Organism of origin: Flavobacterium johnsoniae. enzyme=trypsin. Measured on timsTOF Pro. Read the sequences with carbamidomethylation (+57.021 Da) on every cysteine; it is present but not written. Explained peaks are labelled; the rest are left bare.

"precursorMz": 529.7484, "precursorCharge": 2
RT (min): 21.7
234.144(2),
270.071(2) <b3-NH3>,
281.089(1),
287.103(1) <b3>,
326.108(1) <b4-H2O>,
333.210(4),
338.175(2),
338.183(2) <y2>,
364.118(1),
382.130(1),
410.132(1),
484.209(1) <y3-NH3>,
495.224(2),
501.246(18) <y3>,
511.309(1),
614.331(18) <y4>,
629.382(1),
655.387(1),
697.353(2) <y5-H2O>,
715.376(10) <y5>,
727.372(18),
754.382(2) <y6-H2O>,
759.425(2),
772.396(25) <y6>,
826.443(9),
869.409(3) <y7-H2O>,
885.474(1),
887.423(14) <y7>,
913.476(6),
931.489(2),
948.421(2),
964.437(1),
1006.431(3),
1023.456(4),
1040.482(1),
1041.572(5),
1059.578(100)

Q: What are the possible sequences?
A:
1. GNDGTLYYR 0.99

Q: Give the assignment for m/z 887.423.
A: m/z 887.423 is assigned as y7, that is, the last 7 residues (DGTLYYR), charge 1+.

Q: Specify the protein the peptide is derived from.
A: Hypothetical lipoprotein (Fjoh_3180, A5FF18), residues 239 to 247.

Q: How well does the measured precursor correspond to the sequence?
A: Error -0.6 ppm vs. calculated m/z 529.7487.

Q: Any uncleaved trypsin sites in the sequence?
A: No site was missed.